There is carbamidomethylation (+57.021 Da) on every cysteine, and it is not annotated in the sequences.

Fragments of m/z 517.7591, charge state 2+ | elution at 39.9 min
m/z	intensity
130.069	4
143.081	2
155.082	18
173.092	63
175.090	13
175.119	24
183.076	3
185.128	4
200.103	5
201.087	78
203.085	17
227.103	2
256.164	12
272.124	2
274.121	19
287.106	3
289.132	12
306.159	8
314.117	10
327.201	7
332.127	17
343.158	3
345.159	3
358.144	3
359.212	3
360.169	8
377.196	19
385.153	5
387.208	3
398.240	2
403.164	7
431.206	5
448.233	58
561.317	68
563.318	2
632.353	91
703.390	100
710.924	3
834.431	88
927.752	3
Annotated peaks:
m/z 143.081: int AA
m/z 173.092: a2
m/z 175.090: int MA-CO
m/z 175.119: y1
m/z 183.076: b2-H2O
m/z 185.128: int AL
m/z 201.087: b2
m/z 203.085: int MA
m/z 256.164: int AAL
m/z 274.121: int MAA
m/z 289.132: y2-NH3
m/z 306.159: y2
m/z 314.117: b3-H2O
m/z 327.201: int AALA
m/z 332.127: b3
m/z 360.169: y3-NH3
m/z 377.196: y3
m/z 385.153: b4-H2O
m/z 387.208: int MAAL
m/z 403.164: b4
m/z 431.206: y4-NH3
m/z 448.233: y4
m/z 561.317: y5
m/z 632.353: y6
m/z 703.390: y7
m/z 834.431: y8
Proposed peptides:
1. AQ[+0.9840]MAALAAMR	99%
Molecular formula: C42H75N13O13S2
Precursor mass error: -1.2 ppm
Bonds covered: 8 of 9
Measured neutral mass: 1033.504 Da
Order taken from the database: A1-Q2

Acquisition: The sample is from Homo sapiens. Enzymatic digestion was performed using trypsin. Fragment ions were generated by HCD.